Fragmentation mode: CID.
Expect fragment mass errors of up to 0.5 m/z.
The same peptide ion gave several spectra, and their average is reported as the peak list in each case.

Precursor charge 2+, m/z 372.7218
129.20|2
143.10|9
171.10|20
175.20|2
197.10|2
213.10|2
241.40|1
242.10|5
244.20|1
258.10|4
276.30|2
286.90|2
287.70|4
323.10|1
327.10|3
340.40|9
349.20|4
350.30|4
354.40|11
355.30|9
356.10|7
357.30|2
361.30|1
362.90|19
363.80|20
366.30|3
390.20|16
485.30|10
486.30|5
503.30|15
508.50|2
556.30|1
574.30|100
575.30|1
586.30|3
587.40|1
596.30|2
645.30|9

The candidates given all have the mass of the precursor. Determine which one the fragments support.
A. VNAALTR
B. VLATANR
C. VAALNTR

C - VAALNTR. Tally of matched b and y ions: 5 for A, 4 for B and 11 for C.

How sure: confident
Peak identities: a(2) at 143.10, b(2) at 171.10, y(1) at 175.20, b(3) at 242.10, y(2)-18 at 258.10, y(5)(2+) at 287.70, p-18(2+) at 363.80, y(3) at 390.20, y(4)-18 at 485.30, y(4) at 503.30, y(5) at 574.30, y(5) isotope at 575.30, y(6) at 645.30